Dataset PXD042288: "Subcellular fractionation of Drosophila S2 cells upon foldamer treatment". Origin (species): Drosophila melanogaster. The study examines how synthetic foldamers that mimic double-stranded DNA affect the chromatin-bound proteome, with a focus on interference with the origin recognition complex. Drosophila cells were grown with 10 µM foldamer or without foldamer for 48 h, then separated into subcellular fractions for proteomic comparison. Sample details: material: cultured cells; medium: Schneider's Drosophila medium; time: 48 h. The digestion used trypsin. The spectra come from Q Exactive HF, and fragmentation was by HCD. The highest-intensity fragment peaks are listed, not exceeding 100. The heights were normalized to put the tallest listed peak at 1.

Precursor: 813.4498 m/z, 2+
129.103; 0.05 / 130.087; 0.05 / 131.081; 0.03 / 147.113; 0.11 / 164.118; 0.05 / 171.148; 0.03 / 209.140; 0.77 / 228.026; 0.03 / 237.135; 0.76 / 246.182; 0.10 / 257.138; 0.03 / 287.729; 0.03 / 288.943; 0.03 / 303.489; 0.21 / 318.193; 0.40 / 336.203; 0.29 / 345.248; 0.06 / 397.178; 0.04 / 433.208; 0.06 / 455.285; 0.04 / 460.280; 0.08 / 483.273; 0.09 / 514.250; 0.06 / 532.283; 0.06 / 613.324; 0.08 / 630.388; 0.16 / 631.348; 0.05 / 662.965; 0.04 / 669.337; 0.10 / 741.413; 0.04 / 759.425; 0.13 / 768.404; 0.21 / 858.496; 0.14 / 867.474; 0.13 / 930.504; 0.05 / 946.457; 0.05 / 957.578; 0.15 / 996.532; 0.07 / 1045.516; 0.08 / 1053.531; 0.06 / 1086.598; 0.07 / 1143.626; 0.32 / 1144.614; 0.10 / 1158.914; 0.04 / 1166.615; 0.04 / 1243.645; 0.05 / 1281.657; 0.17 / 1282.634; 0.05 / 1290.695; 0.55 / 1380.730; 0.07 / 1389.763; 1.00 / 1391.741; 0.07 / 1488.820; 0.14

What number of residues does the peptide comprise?
Residues: 15.

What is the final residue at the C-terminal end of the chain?
Lysine, i.e. K.

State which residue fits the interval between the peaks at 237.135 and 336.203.
The observed gap, 99.068, agrees with the residue mass of valine (V), 99.068.

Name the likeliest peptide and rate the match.
#1 HVVFGEVVEGLDVVK	secure, 99%

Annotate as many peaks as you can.
129.103 y1-H2O+ | 130.087 y1-NH3+ | 147.113 y1+ | 209.140 a2+ | 237.135 b2+ | 246.182 y2+ | 318.193 b3-H2O+ | 336.203 b3+ | 345.248 y3+ | 433.208 internal VFGE | 460.280 y4+ | 483.273 b4+ | 630.388 y6+ | 669.337 b6+ | 741.413 y7-H2O+ | 759.425 y7+ | 768.404 b7+ | 858.496 y8+ | 867.474 b8+ | 957.578 y9+ | 996.532 b9+ | 1053.531 b10+ | 1086.598 y10+ | 1143.626 y11+ | 1166.615 b11+ | 1281.657 b12+ | 1290.695 y12+ | 1380.730 b13+ | 1389.763 y13+ | 1488.820 y14+

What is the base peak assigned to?
The peak at m/z 1389.763 belongs to y13+, i.e. the last 13 residues (VFGEVVEGLDVVK), charge 1+.

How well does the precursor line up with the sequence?
Taking 813.4485 as the calculated m/z, the error equals +1.6 ppm.

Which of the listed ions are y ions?
y1, y2, y3, y4, y6, y7, y8, y9, y10, y11, y12, y13 and y14.